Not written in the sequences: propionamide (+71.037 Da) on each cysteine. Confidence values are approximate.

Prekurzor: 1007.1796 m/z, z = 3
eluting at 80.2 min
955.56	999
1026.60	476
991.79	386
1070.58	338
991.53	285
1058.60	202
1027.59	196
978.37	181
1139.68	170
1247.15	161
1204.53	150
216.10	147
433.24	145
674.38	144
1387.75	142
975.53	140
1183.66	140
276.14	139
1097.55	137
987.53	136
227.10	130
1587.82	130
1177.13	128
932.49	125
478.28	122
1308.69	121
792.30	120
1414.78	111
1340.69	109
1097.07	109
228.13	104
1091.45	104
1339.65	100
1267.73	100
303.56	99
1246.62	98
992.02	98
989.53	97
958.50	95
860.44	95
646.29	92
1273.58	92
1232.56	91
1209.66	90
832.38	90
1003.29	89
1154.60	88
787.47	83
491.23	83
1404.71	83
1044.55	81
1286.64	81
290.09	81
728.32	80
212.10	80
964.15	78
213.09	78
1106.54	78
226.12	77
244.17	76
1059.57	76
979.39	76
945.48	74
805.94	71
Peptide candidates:
1. AVEM[Oxidation]SEEADILSVSQFQLAPAILQGQTK (high, 90%)
PTMs: oxidation on M4; Monoisotopic mass: 3018.5220 Da; Precursor mass error: -1.7 ppm; Share of listed intensity explained: 37%; Bond coverage: 12 of 27; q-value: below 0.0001; Protein: CDK5 regulatory subunit associated protein 3 (CDK5RAP3, Q0VCV3); Residues: 367-394; Organism: Bos taurus; Residues the ladder does not order: A1-E7, A8-D9, S12-Q15, P20-A21, L23-Q24, G25-K28
Annotated peaks:
  433.24 y_4+
  478.28 y_9++
  674.38 y_6+
  787.47 y_7+
  792.30 b_7+
  955.56 y_9+
  978.37 b_9+
  1026.60 y_10+
  1070.58 y_20-NH3++
  1091.45 b_10+
  1139.68 y_11+
  1204.53 b_11+
  1267.73 y_12+
  1273.58 b_12-H2O+
  1414.78 y_13+

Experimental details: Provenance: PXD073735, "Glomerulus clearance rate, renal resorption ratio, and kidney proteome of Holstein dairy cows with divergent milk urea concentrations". Source organism: Bos taurus. Enzymatic digestion was performed using trypsin. MS used: Q Exactive HF.